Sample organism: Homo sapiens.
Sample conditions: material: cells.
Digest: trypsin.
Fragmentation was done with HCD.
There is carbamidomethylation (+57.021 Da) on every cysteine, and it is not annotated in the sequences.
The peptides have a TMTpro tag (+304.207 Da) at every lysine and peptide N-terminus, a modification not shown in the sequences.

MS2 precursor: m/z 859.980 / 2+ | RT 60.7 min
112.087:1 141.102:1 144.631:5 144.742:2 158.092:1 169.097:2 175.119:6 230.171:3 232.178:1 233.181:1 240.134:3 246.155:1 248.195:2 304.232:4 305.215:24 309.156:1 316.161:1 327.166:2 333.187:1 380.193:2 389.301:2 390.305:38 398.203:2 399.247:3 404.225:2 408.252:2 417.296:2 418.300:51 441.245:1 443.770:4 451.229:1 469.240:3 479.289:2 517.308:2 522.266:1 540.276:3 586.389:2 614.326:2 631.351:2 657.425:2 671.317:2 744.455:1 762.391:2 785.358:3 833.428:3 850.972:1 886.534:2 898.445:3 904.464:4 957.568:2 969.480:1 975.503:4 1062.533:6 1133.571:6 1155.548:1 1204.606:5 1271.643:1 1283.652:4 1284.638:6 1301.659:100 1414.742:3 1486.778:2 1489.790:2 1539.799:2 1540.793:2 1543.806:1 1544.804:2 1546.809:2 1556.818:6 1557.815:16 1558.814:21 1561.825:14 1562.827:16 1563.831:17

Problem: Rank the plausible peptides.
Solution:
1) IPAASAAAMNLASAR (confident, 99%)

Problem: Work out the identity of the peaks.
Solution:
- 112.09: immonium R-17
- 141.10: internal PA-28
- 158.09: y1-17
- 169.10: internal PA
- 175.12: y1
- 240.13: internal PAA
- 246.16: y2
- 305.22: intact tag
- 316.16: y3-17
- 327.17: internal PAAS
- 333.19: y3
- 390.31: a1
- 398.20: internal PAASA
- 404.23: y4
- 418.30: b1
- 469.24: internal PAASAA
- 517.31: y5
- 586.39: b3
- 614.33: y6-17
- 631.35: y6
- 657.43: b4
- 744.46: b5
- 762.39: y7
- 833.43: y8
- 850.97: p-18(2+)
- 886.53: b7
- 904.46: y9
- 957.57: b8
- 975.50: y10
- 1062.53: y11
- 1133.57: y12
- 1204.61: y13
- 1283.65: y14-18
- 1284.64: y14-17
- 1301.66: y14